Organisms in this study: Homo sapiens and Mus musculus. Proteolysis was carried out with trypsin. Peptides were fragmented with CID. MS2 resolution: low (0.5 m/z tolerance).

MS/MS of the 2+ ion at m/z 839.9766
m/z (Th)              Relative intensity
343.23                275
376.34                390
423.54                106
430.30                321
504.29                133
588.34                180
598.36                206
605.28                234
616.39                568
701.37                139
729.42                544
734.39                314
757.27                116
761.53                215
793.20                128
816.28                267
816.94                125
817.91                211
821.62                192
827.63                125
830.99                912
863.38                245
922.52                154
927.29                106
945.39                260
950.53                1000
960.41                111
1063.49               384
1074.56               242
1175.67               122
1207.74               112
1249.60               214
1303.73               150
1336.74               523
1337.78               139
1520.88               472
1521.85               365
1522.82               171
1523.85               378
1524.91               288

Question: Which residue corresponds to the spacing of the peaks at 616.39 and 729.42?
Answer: The match is leucine or isoleucine (L/I): gap 113.03, residue mass 113.08.

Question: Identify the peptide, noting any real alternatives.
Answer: [+229.1629]-LSWISEETQK[+229.1629] - 0.99

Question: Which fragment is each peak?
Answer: 950.53 (y6); 830.99 (precursor-H2O 2+); 616.39 (b3); 729.42 (b4); 1336.74 (y9); 376.34 (y1); 1063.49 (y7); 430.30 (b2); 734.39 (y4); 343.23 (b1); 816.28 (b5); 945.39 (b6); 863.38 (y5); 1074.56 (b7); 605.28 (y3); 1249.60 (y8); 598.36 (b3-H2O); 588.34 (a3 or y3-NH3); 1303.73 (b9); 1337.78 (y9 isotope); 701.37 (a4); 504.29 (y2); 1175.67 (b8); 927.29 (b6-H2O)

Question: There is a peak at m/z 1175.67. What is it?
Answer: The peak at m/z 1175.67 is assigned to b8, which represents the first 8 residues (LSWISEET), charge 1+.